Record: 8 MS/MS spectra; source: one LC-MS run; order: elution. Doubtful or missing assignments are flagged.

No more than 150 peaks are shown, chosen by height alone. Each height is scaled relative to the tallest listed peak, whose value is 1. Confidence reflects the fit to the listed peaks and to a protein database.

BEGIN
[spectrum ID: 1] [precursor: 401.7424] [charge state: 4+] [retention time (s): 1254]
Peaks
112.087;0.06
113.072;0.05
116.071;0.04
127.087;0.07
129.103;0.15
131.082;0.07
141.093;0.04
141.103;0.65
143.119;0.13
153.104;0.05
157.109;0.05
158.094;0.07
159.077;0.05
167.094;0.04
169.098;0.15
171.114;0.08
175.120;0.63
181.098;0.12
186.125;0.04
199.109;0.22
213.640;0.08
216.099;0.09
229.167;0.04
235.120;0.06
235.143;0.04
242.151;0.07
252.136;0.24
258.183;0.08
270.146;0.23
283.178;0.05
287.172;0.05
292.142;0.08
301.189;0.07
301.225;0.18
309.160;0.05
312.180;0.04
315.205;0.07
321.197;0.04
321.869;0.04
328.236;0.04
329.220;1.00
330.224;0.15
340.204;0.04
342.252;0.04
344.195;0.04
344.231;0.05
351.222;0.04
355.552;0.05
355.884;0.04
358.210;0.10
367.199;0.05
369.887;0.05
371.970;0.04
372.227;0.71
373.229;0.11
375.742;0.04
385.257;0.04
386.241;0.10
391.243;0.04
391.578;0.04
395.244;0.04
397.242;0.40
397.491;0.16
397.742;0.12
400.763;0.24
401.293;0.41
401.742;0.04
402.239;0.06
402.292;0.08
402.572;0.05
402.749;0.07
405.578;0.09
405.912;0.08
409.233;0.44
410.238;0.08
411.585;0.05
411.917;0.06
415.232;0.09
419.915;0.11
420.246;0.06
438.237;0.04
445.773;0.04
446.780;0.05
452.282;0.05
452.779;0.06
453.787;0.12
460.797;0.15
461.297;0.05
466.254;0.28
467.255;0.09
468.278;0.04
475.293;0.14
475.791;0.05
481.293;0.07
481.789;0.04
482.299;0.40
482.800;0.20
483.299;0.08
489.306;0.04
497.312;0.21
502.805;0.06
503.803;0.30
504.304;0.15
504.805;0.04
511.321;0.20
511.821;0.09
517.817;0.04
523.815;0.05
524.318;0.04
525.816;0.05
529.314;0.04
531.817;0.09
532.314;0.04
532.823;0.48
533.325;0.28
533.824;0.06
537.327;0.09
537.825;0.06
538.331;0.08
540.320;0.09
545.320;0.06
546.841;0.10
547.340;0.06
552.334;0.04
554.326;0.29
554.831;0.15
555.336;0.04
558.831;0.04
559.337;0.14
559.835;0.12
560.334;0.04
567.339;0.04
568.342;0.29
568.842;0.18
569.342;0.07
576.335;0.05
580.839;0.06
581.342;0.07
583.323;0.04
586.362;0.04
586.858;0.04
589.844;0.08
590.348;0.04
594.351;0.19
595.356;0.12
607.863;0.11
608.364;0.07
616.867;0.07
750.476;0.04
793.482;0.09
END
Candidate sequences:
1. SAKAGVIFPVGRMLR via the M+2 peak	uncertain, 40%
2. something else	uncertain, 60%
Matched peaks:
ion	m/z
R-NH3 immonium	112.087
a2	131.082
y1-H2O	157.109
y1-NH3	158.094
b2	159.077
y1	175.120
b3-NH3	270.146
b3	287.172
b4	358.210
b5	415.232

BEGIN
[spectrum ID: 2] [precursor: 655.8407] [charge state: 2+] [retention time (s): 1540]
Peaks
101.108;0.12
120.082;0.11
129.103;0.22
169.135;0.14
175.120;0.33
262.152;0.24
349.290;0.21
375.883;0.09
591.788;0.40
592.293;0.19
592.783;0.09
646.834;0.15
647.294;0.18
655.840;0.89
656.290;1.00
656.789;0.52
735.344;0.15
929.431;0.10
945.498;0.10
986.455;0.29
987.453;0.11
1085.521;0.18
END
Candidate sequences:
1. KPVGGHC[Carbamidomethyl]ALESR	secure, 99%
PTMs: carbamidomethylation on C7 | Error: +8.2 ppm | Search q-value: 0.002 | Species: Mus musculus
Matched peaks:
ion	m/z
a1	101.108
y1	175.120
y2	262.152
y11++	591.788
y11++ isotope	592.293
precursor-H2O++	646.834
precursor++	655.840
y6	735.344
y8	929.431
y9	986.455
y9 isotope	987.453
y10	1085.521

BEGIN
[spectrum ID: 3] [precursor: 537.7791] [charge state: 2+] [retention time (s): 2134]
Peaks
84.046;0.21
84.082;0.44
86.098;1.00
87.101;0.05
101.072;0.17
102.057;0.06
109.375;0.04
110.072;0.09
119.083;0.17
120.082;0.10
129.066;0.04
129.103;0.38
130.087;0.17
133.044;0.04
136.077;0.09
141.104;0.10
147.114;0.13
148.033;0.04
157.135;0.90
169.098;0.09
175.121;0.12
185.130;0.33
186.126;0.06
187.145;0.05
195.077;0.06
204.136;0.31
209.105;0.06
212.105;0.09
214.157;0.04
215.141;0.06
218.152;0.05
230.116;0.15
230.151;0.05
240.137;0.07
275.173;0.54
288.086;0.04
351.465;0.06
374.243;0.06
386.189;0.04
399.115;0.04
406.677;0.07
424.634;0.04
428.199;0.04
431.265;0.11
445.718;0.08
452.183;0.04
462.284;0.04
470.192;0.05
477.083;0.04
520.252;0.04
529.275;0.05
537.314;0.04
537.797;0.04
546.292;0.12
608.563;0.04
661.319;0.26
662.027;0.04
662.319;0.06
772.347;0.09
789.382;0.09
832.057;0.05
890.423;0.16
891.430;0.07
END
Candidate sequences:
1. ALTQDD[Carbamidomethyl]GVAK	uncertain, 45%
2. ALTQDDGVAK[Carbamidomethyl]	outside chance, 10%
3. something else	uncertain, 45%
Positional isomers that this scan does not fully resolve.
Matched peaks (top candidate):
ion	m/z
Q-NH3 immonium	84.046
K-NH3 immonium	84.082
L/I immonium	86.098
L/I immonium isotope	87.101
Q immonium	101.072
y1-H2O	129.103
y1-NH3	130.087
y1	147.114
a2	157.135
b2	185.130
LT-CO internal	187.145
TQ-H2O internal	212.105
LT internal	215.141
y2	218.152
TQ internal	230.116
DD[Carbamidomethyl] internal	288.086
y4	374.243
y7-H2O++	386.189
y8++	445.718
y5	546.292
y6	661.319
y6 isotope	662.319
y7-NH3	772.347
y7	789.382
y8	890.423
y8 isotope	891.430

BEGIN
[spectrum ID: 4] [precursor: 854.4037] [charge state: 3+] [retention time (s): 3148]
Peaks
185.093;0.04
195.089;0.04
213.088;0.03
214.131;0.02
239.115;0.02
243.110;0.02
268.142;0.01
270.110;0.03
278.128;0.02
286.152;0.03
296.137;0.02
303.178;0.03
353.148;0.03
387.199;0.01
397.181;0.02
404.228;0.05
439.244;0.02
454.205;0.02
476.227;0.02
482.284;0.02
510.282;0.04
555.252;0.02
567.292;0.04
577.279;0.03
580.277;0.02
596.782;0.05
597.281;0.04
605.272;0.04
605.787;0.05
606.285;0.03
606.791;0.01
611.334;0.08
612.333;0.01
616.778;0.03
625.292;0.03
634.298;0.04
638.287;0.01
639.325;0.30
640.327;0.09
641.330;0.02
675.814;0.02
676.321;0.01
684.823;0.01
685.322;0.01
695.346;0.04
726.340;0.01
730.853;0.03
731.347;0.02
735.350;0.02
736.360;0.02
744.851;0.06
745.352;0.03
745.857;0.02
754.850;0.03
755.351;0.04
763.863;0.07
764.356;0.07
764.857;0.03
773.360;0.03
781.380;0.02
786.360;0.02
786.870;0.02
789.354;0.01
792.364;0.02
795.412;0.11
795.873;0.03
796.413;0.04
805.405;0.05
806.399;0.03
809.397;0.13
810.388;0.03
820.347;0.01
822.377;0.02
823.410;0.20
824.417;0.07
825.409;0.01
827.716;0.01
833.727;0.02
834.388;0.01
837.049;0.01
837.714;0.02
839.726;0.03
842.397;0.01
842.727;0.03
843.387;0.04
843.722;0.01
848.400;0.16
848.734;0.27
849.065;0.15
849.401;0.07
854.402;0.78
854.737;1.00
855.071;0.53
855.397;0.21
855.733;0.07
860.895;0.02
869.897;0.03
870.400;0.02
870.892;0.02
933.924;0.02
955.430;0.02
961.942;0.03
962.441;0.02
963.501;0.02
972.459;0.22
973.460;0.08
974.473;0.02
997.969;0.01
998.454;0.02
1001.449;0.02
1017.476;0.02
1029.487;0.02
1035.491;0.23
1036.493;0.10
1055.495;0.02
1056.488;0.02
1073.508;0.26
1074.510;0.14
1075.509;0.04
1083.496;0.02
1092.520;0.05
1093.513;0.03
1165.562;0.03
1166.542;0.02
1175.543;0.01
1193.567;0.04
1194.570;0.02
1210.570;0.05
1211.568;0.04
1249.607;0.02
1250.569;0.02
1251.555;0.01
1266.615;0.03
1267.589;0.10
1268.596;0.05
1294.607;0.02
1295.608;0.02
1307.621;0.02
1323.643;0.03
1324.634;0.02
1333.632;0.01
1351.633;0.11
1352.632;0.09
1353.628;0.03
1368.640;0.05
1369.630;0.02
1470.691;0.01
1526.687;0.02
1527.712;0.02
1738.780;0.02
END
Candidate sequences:
1. [Carbamidomethyl]-RPGAAEPSPDGTTGHTYNQYTQR	uncertain, 60%
2. something else	uncertain, 40%
Matched peaks:
ion	m/z
PS internal	185.093
GH internal	195.089
PD internal	213.088
b1	214.131
HT internal	239.115
NQ internal	243.110
PDG internal	270.110
TGH-H2O internal	278.128
y2-NH3	286.152
TGH internal	296.137
y2	303.178
y3-NH3	387.199
y3	404.228
b4	439.244
a5	482.284
b5	510.282
y4	567.292
y9-H2O++	596.782
y9-H2O++ isotope	597.281
y9++	605.787
y9++ isotope	606.285
y9++ 2nd isotope	606.791
a6	611.334
a6 isotope	612.333
y10-H2O++	625.292
y10++	634.298
b6	639.325
b6 isotope	640.327
b6 2nd isotope	641.330
y11-H2O++	675.814
y11-H2O++ isotope	676.321
y11++	684.823
y11++ isotope	685.322
y5	695.346
y12-H2O++	726.340
y12++	735.350
b15++	744.851
b15++ isotope	745.352
b15++ 2nd isotope	745.857
y13-H2O++	754.850
y13-NH3++	755.351
y13++	763.863
b16-H2O++	786.360
y6-NH3	792.364
a8	795.412
a8 isotope	796.413
b8-H2O	805.405
y6	809.397
b8	823.410
b8 isotope	824.417
precursor-H2O+++	848.400
precursor-H2O+++ isotope	848.734
precursor-H2O+++ 2nd isotope	849.065
precursor-H2O+++ 3rd isotope	849.401
precursor+++	854.402
precursor+++ isotope	854.737
precursor+++ 2nd isotope	855.071
y15-H2O++	860.895
y15++	869.897
y15++ isotope	870.400
b18++	933.924
y7-NH3	955.430
y17++	961.942
y17++ isotope	962.441
y7	972.459
y7 isotope	973.460
b10-H2O	1017.476
b10	1035.491
b10 isotope	1036.493
y8-H2O	1055.495
y8	1073.508
y8 isotope	1074.510
y8 2nd isotope	1075.509
b11	1092.520
b11 isotope	1093.513
a12	1165.562
b12-H2O	1175.543
b12	1193.567
b12 isotope	1194.570
y9	1210.570
y9 isotope	1211.568
y10-NH3	1250.569
a13	1266.615
y10	1267.589
y10 isotope	1268.596
b13	1294.607
b13 isotope	1295.608
a14	1323.643
b14-H2O	1333.632
b14	1351.633
b14 isotope	1352.632
b14 2nd isotope	1353.628
y11	1368.640
b15-H2O	1470.691
y15	1738.780

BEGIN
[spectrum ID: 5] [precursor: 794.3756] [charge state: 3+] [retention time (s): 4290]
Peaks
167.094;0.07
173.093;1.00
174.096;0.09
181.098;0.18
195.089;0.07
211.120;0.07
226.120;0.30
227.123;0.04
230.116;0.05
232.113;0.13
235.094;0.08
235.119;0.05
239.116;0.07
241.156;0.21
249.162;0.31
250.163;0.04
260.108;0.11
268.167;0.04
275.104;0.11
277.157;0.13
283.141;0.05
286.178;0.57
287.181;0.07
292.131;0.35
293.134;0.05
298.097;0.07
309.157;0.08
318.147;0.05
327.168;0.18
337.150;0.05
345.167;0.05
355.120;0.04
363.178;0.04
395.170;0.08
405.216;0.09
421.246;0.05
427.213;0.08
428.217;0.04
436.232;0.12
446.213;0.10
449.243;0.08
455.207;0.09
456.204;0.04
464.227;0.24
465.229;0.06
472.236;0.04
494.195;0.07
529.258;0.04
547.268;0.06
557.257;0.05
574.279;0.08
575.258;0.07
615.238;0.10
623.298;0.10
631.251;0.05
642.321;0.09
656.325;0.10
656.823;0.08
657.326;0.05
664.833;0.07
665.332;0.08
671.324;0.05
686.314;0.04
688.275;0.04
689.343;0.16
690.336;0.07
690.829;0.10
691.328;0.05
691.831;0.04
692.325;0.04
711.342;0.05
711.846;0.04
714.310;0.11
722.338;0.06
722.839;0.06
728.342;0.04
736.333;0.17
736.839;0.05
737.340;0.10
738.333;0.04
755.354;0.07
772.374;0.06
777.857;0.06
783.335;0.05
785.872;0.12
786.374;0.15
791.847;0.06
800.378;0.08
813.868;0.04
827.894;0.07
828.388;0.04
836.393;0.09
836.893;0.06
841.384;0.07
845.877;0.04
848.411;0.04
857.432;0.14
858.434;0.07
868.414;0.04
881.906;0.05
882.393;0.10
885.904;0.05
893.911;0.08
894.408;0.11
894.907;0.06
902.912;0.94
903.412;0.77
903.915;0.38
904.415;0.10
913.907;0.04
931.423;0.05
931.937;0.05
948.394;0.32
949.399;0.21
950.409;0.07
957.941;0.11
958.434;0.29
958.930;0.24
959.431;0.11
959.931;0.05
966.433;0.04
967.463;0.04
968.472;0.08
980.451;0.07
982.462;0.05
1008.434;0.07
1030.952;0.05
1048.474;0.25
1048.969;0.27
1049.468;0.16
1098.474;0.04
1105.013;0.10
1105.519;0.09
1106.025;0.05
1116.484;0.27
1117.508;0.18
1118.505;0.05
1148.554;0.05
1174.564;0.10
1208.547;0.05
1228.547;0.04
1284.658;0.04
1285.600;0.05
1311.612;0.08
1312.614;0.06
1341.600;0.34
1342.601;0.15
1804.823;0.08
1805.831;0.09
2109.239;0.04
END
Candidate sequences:
1. TAIYQPQTHPQPAPYGHC[Carbamidomethyl]VTD	secure, 99%
PTMs: carbamidomethylation on C18 | Error: +6.0 ppm | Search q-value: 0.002 | Species: Mus musculus
Matched peaks:
ion	m/z
b2	173.093
b2 isotope	174.096
y2	235.094
b3-H2O	268.167
b3	286.178
b3 isotope	287.181
PQT-H2O internal	309.157
PYG internal	318.147
PQT internal	327.168
GHC[Carbamidomethyl] internal	355.120
HPQ internal	363.178
IYQ internal	405.216
a4	421.246
b4	449.243
PYGH internal	455.207
PQTH internal	464.227
PQTH internal isotope	465.229
y4	494.195
PYGHC[Carbamidomethyl] internal	615.238
PAPYGH internal	623.298
y5	631.251
y6	688.275
PQTHPQ internal	689.343
PYGHC[Carbamidomethyl]V internal	714.310
y15-NH3++	845.877
y16-H2O++	893.911
y16-NH3++	894.408
y16-NH3++ isotope	894.907
y16++	902.912
y16++ isotope	903.412
y16++ 2nd isotope	903.915
y16++ 3rd isotope	904.415
y8	948.394
y8 isotope	949.399
y8 2nd isotope	950.409
y17-H2O++	957.941
y17-NH3++	958.434
y17-NH3++ isotope	958.930
y17-NH3++ 2nd isotope	959.431
y17-NH3++ 3rd isotope	959.931
y18++	1048.474
y18++ isotope	1048.969
y18++ 2nd isotope	1049.468
y10-H2O	1098.474
y19++	1105.013
y19++ isotope	1105.519
y19++ 2nd isotope	1106.025
y10	1116.484
y12	1341.600
y12 isotope	1342.601
y16	1804.823
y16 isotope	1805.831

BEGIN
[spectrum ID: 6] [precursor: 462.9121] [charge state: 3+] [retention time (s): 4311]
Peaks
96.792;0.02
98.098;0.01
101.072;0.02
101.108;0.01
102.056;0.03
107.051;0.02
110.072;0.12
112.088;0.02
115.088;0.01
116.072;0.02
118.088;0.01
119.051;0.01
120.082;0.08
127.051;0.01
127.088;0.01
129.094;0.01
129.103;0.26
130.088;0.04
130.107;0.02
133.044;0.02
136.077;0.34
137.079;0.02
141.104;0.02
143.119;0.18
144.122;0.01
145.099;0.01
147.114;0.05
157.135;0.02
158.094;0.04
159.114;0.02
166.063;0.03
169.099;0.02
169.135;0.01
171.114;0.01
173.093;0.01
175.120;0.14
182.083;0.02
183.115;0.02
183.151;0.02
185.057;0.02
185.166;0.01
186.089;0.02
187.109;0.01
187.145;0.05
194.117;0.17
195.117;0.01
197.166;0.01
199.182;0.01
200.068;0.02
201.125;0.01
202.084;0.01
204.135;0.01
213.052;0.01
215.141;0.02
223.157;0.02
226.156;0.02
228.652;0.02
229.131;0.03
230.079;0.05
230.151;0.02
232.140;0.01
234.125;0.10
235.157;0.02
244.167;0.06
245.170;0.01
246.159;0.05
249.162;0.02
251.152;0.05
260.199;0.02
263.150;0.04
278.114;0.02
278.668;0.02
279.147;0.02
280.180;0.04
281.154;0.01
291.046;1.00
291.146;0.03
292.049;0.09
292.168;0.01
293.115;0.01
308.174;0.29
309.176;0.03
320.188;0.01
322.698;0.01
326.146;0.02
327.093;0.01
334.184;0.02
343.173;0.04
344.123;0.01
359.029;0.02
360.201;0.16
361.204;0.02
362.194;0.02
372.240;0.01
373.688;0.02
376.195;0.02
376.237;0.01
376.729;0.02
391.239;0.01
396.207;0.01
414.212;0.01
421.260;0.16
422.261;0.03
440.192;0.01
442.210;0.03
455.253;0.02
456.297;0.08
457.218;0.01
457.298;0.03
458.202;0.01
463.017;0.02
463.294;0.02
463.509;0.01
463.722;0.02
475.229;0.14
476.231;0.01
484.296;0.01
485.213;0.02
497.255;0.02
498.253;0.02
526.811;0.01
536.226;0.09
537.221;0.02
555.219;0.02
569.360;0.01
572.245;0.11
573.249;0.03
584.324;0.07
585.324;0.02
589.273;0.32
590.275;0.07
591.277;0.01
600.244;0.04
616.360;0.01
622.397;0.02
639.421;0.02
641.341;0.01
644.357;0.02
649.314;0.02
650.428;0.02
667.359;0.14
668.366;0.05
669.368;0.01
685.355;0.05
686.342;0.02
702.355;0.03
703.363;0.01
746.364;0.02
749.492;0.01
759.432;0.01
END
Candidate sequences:
1. [Carbamidomethyl]-IHLYTLNDNAR	uncertain, 55%
2. IH[Carbamidomethyl]LYTLNDNAR	outside chance, 20%
3. something else	outside chance, 25%
Positional isomers that this scan does not fully resolve.
Matched peaks (top candidate):
ion	m/z
H immonium	110.072
R-NH3 immonium	112.088
Y immonium	136.077
Y immonium isotope	137.079
a1	143.119
a1 isotope	144.122
y1-NH3	158.094
b1	171.114
y1	175.120
NA internal	186.089
TL-CO internal	187.145
ND-CO internal	202.084
TL internal	215.141
HL-CO internal	223.157
y2-NH3	229.131
ND internal	230.079
y2	246.159
HL internal	251.152
a2	280.180
b2	308.174
b2 isotope	309.176
b5-H2O++	334.184
y3-NH3	343.173
NDN internal	344.123
y3	360.201
y3 isotope	361.204
b3	421.260
b3 isotope	422.261
y4-H2O	457.218
y4-NH3	458.202
y4	475.229
y4 isotope	476.231
y5-NH3	572.245
y5-NH3 isotope	573.249
b4	584.324
b4 isotope	585.324
y5	589.273
y5 isotope	590.275
y5 2nd isotope	591.277
b5-H2O	667.359
b5-H2O isotope	668.366
b5-H2O 2nd isotope	669.368
y6	702.355
y6 isotope	703.363

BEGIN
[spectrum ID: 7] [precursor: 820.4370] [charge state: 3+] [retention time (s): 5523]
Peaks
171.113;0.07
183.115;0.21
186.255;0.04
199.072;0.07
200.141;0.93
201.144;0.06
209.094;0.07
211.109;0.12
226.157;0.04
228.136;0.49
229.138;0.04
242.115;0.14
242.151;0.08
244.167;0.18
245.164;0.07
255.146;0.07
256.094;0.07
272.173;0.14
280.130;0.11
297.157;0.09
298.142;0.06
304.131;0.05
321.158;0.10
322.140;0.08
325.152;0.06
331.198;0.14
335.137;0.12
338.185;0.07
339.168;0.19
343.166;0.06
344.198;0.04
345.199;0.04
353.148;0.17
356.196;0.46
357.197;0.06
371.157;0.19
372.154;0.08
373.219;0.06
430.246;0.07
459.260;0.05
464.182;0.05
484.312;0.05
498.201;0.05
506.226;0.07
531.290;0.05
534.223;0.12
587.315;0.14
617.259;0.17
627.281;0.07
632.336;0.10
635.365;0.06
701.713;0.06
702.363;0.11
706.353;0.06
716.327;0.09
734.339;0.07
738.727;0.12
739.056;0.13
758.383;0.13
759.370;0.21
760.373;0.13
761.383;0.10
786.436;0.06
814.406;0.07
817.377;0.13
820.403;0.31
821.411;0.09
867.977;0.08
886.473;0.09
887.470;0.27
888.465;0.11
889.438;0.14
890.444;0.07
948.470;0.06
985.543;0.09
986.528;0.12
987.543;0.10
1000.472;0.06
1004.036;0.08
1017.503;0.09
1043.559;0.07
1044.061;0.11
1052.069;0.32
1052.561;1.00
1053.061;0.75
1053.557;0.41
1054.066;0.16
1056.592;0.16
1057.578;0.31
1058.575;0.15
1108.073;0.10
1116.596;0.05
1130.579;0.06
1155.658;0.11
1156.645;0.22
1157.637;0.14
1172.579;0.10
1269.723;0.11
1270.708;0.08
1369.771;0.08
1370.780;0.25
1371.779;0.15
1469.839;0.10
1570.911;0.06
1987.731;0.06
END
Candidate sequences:
1. NLQPGSEYTVTLVAVKGN[Deamidated]QQSPK	probable, 95%
PTMs: deamidation on N18 | Error: +7.6 ppm | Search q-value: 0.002 | Species: Mus musculus
Matched peaks:
ion	m/z
VA internal	171.113
a2	200.141
a2 isotope	201.144
b2-NH3	211.109
y2-H2O	226.157
b2	228.136
b2 isotope	229.138
PGS internal	242.115
LQ internal	242.151
y2	244.167
y3	331.198
b3-H2O	338.185
b3-NH3	339.168
y6-NH3++	343.166
b3	356.196
b3 isotope	357.197
PGSE internal	371.157
N[Deamidated]QQ internal	372.154
y4	459.260
PGSEY internal	534.223
y5	587.315
y12++	635.365
y7	759.370
y7 isotope	760.373
y7 2nd isotope	761.383
y8	887.470
y9	986.528
y19++	1004.036
y20-H2O++	1043.559
y20-NH3++	1044.061
y20++	1052.561
y20++ isotope	1053.061
y20++ 2nd isotope	1053.557
y20++ 3rd isotope	1054.066
y10	1057.578
y10 isotope	1058.575
y21-NH3++	1108.073
y21++	1116.596
y11	1156.645
b11-H2O	1172.579
y12	1269.723
y13	1370.780
y13 isotope	1371.779
y14	1469.839
y15	1570.911

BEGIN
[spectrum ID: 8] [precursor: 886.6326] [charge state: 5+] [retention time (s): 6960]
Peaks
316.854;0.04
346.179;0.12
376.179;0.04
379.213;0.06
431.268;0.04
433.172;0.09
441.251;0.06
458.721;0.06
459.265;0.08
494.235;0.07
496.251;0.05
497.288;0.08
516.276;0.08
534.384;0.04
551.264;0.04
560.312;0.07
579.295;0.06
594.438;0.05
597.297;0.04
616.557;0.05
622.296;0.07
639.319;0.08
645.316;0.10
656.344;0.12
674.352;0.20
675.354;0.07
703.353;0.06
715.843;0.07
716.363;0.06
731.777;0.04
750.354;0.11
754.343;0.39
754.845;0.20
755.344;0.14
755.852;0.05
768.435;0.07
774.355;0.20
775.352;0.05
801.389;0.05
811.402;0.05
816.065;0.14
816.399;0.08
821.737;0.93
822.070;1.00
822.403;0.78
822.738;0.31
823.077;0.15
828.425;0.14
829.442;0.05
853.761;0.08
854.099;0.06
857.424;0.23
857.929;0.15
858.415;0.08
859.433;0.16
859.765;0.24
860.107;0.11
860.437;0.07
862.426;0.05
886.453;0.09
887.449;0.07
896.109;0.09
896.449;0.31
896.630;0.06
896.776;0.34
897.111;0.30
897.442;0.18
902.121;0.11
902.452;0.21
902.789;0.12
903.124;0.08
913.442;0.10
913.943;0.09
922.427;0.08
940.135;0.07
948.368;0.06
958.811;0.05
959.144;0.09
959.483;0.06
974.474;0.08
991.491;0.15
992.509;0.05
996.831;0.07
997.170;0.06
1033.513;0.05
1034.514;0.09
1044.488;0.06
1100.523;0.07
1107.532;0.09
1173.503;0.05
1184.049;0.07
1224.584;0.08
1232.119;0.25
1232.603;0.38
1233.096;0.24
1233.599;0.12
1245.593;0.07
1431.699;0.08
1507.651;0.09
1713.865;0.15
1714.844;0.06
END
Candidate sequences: no reliable match

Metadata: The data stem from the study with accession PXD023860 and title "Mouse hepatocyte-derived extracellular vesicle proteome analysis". Organism of origin: Mus musculus. Sample details: strain: AML12; material: extracellular vesicles from hepatocyte conditioned medium; genotype: wild type; medium: serum-free medium; time: 48 h conditioning; extract: ultracentrifugation EV pellet. Digest: trypsin. Spectra from Q Exactive.